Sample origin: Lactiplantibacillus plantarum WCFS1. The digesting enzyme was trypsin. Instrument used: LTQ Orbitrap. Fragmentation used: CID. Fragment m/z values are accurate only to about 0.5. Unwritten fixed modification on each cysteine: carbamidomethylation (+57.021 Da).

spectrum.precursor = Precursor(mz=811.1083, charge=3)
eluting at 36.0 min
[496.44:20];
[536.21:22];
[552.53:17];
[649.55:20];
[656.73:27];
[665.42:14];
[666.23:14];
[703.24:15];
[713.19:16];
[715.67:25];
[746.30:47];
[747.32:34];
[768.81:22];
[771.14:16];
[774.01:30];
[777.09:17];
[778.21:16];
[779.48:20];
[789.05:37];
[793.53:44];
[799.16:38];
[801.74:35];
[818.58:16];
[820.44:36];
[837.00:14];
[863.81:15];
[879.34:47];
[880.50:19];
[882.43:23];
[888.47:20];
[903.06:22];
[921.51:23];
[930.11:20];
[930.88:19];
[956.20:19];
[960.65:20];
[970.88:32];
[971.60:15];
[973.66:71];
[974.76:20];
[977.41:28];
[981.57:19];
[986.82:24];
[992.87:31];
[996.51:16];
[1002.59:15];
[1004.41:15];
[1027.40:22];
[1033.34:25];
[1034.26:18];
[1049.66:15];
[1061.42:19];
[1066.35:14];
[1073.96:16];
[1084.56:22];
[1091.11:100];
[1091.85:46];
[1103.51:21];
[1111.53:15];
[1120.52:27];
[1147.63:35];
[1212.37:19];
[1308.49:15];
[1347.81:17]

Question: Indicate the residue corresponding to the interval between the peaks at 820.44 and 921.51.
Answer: The gap equals 101.07 and corresponds to threonine (T), which has a residue mass of 101.05.

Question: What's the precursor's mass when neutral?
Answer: Take the m/z, subtract 1.00728, multiply what remains by 3, and you get 2430.303 Da.

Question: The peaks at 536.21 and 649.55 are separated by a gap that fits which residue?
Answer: The interval measures 113.34 and matches leucine or isoleucine (L/I), residue mass 113.08.

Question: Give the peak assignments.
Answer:
mz,ion
536.21,y5
649.55,y6
879.34,y8
1120.52,y10
1347.81,y12
977.41,y17++
1091.11,y19++
1147.63,y20++
820.44,b7
921.51,b8
1084.56,b9
1212.37,b10
777.09,b13++
818.58,b14-H2O++
880.50,y8 iso1

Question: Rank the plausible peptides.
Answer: HLDLNNLTYQVQLTELSSSKK
Certainty: 99%
Other candidates: none

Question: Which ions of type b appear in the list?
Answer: b7, b8, b9, b10 and b13.

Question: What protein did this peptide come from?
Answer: Prophage P2a protein 59 extracellular polysaccharide deacetylase, lipid-anchored (lp_2397, F9UQT8), residues 188 to 208.

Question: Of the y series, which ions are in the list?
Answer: y5, y6, y8, y10, y12, y17, y19 and y20.